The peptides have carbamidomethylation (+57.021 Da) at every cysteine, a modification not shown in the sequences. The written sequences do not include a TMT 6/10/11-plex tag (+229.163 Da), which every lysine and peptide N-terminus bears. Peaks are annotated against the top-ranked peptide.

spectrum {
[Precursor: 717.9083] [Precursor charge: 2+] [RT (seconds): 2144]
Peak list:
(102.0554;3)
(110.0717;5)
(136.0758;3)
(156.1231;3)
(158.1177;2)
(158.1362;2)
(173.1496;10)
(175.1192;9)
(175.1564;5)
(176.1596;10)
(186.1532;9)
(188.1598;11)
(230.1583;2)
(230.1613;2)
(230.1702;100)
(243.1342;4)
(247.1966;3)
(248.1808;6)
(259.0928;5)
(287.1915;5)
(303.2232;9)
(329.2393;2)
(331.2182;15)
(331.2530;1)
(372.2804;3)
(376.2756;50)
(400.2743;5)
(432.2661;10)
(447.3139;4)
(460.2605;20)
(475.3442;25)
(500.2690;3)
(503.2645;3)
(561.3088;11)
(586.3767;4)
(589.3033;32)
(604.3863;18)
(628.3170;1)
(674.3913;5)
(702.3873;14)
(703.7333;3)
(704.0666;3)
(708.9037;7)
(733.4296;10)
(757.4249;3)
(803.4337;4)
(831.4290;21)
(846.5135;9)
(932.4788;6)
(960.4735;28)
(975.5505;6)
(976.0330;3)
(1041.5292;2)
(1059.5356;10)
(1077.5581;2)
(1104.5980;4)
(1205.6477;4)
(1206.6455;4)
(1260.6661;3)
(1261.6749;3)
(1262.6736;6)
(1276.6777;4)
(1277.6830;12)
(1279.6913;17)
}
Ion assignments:
102.0554  imm(E)
230.1702  cleaved tag
243.1342  int(EL)
259.0928  int(EE)
303.2232  a1
331.2182  b1
376.2756  y1
432.2661  a2
460.2605  b2
561.3088  a3
586.3767  y3-H2O
589.3033  b3
604.3863  y3
674.3913  a4
702.3873  b4
708.9037  p-H2O++
733.4296  y4
803.4337  a5
831.4290  b5
846.5135  y5
975.5505  y6
1041.5292  b7-H2O
1059.5356  b7
1104.5980  y7
Matches:
* TEELQ[+0.9840]DLK (98%)
Modifications: deamidation on Q5
Monoisotopic mass: 1433.8019 Da
Matched intensity: 61%
Bond coverage: 6 of 7
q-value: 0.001
Species: Mus musculus
Observed mass: 1433.802 Da
Stretches of unproven order: D6-L7

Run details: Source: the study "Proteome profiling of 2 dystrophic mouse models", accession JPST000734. Derived from Mus musculus. Recorded for this sample: strain: C57BL/6 background; material: tibialis anterior muscle; health: mixed: healthy and Duchenne muscular dystrophy models; time: 80 weeks of age; multiplexed genotypes: wild type, mdx, mdx52 (3 mice each); fraction: IEF fraction 25. Protein digestion was performed with trypsin. Mass spectrometer Q Exactive, fragmentation HCD.